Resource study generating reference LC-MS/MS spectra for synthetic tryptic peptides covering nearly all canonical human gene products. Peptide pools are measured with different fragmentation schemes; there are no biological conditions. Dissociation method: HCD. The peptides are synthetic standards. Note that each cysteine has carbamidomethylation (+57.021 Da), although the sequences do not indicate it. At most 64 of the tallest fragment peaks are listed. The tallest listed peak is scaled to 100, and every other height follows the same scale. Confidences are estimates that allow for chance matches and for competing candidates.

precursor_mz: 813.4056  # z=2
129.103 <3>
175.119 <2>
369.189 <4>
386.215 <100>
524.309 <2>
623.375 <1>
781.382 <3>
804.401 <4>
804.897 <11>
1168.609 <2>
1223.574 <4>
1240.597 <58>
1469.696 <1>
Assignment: RNSSYFLGLSDPGGR [60%]; or anything else [40%]
Assigned peaks: 175.119 [y1], 386.215 [y4], 1469.696 [y14], 1240.597 [b11], 369.189 [y4-NH3], 1223.574 [b11-NH3], 804.401 [precursor-H2O++], 804.897 [precursor-NH3++]